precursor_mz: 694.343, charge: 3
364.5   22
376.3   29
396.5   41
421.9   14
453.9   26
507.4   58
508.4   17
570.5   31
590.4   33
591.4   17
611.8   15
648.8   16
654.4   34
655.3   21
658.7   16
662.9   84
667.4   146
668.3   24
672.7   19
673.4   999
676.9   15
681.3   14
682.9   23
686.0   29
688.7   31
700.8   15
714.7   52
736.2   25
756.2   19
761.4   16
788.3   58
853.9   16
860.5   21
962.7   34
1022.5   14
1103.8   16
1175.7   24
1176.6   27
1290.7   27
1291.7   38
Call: (+229.16)-DVMEGVTVDDHM(+15.99)MK(+229.16), probability 95%
Elemental formula: C81[13C]8H147N19[15N]2O29S3
Matched intensity: 12%
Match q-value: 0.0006
Source protein: DBIRD complex subunit ZNF326 (ZNF326, Q5BKZ1)
Species: Homo sapiens
Precursor neutral mass: 2080.007 Da
Residues the ladder does not order: D1-G5, T7-D9
Fragment matches: 376.3 (y1), 507.4 (y2), 654.4 (y3), 396.5 (y4++), 761.4 (b5), 860.5 (b6), 1175.7 (b9), 1290.7 (b10), 508.4 (y2 M+1)

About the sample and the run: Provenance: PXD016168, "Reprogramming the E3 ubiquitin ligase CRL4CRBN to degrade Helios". Species sampled: Homo sapiens. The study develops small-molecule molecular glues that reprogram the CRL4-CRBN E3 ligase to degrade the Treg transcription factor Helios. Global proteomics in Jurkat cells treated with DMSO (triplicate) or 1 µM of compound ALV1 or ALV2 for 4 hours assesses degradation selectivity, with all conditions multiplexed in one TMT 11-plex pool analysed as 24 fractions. Sample conditions: run type: fraction series; strain: Jurkat; material: cells; health: T-cell acute lymphoblastic leukemia cell line; time: 4 hours; tmt channels: vehicle (DMSO) x3, ALV1 1 µM, ALV2 1 µM; fraction: 15. Digestion of the proteins employed trypsin. Instrument: Orbitrap Fusion Lumos; fragmentation: CID. Fragment m/z values are accurate only to about 0.5.